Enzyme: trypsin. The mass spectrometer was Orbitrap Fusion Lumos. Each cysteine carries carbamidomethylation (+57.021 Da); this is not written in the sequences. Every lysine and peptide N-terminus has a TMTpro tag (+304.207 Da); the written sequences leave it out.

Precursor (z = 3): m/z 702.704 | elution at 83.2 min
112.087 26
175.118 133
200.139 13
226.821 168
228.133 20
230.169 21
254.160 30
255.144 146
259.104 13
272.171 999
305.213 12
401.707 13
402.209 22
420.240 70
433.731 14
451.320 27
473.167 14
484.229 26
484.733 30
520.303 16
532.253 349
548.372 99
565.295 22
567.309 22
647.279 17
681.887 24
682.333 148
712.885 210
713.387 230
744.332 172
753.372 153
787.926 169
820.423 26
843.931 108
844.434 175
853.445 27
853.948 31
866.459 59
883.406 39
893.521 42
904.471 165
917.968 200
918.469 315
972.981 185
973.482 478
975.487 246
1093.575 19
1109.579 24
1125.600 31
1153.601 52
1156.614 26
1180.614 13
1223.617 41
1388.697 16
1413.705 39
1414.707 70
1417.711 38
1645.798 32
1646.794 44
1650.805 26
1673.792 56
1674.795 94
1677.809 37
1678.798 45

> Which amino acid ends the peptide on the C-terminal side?
The residue is arginine (R).

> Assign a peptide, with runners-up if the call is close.
DFDALNILRPDMEPR
How sure: near certain, 99%
Other possibilities: n/a

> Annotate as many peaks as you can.
175.118 [y_1], 272.171 [y_2], 532.253 [y_4], 647.279 [y_5], 744.332 [y_6], 712.885 [y_12 2+], 843.931 [y_14 2+], 420.240 [b_1], 567.309 [b_2], 682.333 [b_3], 753.372 [b_4], 866.459 [b_5], 1093.575 [b_7], 681.887 [b_9 2+], 787.926 [b_11 2+], 853.445 [b_12 2+], 917.968 [b_13 2+], 254.160 [y_2-H2O], 255.144 [y_2-NH3], 883.406 [y_7-NH3], 1109.579 [y_9-NH3], 1223.617 [y_10-NH3], 844.434 [b_12-H2O 2+], 200.139 [internal LN-CO], 228.133 [internal LN], 473.167 [internal PDME], 112.087 [immonium R-NH3], 305.213 [whole tag], 713.387 [y_12 2+ 13C], 853.948 [b_12 2+ 13C], 918.469 [b_13 2+ 13C]

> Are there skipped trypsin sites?
No site was missed.

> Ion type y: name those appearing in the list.
y1, y2, y4, y5, y6, y12 and y14.

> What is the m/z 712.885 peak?
m/z 712.885 corresponds to y_12 2+, i.e. the last 12 residues (ALNILRPDMEPR), charge 2+.